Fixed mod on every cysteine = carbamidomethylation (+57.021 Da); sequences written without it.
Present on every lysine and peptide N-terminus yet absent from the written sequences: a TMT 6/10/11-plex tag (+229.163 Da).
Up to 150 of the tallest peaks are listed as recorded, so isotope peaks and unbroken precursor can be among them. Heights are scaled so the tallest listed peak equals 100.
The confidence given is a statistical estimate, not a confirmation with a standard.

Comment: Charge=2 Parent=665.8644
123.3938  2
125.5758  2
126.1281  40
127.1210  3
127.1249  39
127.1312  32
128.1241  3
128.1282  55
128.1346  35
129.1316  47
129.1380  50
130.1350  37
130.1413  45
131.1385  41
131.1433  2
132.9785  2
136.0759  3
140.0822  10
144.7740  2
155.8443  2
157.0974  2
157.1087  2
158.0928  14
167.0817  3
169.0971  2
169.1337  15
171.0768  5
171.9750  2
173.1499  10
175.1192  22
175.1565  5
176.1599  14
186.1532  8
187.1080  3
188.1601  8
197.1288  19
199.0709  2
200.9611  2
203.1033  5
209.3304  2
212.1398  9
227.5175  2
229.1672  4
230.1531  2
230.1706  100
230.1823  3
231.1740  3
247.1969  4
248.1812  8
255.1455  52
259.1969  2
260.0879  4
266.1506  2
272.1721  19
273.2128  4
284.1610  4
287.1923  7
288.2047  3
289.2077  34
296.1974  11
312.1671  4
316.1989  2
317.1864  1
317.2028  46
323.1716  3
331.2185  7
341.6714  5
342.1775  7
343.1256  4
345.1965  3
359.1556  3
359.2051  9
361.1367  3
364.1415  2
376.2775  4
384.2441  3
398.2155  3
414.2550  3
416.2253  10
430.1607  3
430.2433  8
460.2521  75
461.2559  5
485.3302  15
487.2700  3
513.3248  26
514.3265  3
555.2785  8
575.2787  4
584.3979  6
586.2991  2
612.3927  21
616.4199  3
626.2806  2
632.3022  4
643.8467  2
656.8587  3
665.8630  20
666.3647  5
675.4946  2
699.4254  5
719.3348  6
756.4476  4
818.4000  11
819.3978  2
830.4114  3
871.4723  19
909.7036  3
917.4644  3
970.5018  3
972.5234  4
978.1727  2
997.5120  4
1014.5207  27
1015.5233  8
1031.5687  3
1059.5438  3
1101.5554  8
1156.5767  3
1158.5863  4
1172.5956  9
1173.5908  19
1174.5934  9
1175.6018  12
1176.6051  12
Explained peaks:
* 126.13 = reporter
* 127.12 = reporter
* 127.12 = reporter
* 127.13 = reporter
* 128.12 = reporter
* 128.13 = reporter
* 128.13 = reporter
* 129.13 = reporter
* 129.14 = reporter
* 130.14 = reporter
* 130.14 = reporter
* 131.14 = reporter
* 131.14 = reporter
* 157.11 = y1-H2O
* 158.09 = y1-NH3
* 169.10 = int(VS-H2O)
* 169.13 = int(PV-CO)
* 175.12 = y1
* 187.11 = int(VS)
* 197.13 = int(PV)
* 230.17 = tag ion
* 231.17 = tag ion isotope
* 255.15 = y2-NH3
* 260.09 = int(SGD)
* 272.17 = y2
* 289.21 = a1
* 296.20 = int(PVV)
* 317.20 = b1
* 342.18 = y3-NH3
* 359.16 = int(VSGD)
* 359.21 = y3
* 361.14 = int(SGDT)
* 414.26 = b2
* 460.25 = y4
* 461.26 = y4 isotope
* 485.33 = a3
* 513.32 = b3
* 514.33 = b3 isotope
* 555.28 = int(PVVSGD)
* 575.28 = y5
* 584.40 = a4
* 612.39 = b4
* 632.30 = y6
* 656.86 = precursor-H2O++
* 665.86 = precursor++
* 666.36 = precursor++ isotope
* 699.43 = b5
* 719.33 = y7
* 756.45 = b6
* 818.40 = y8
* 819.40 = y8 isotope
* 871.47 = b7
* 917.46 = y9
* 972.52 = b8
* 1014.52 = y10
* 1015.52 = y10 isotope
* 1059.54 = b9
Best candidate: SPVVSGDTSPR
P(correct): 99%
Modifications: only the fixed ones; Molecular formula: C53[13C]4H96N15[15N]O20; Precursor error: +3.8 ppm; Share of listed intensity explained: 78%; Cleavages seen: 10 of 10; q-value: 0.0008; From protein: Microtubule-associated protein tau (Mapt, P10637); Position in protein: 688-698; Stretches of unproven order: none

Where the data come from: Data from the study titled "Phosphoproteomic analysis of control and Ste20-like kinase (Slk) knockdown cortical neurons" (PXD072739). The specimen is from Mus musculus. The study asks which phosphorylation sites in mouse cortical neurons depend on the kinase SLK. Cultured neurons were transduced with control or shRNA against Slk lentivirus (5 replicates each), TMT10plex-labelled, combined, phospho-enriched and fractionated, so each run holds all conditions mixed. Recorded for this sample: material: cultured cortical neurons; time: 14-15 days in vitro; medium: Basal Medium Eagle with B-27, FBS, glucose, L-glutamine; extract: phosphopeptide enrichment; mixed conditions: control vector (channels 126-128C) and Slk knockdown shRNA (channels 129N-131). Digestion: trypsin. These are HCD spectra acquired on Q Exactive.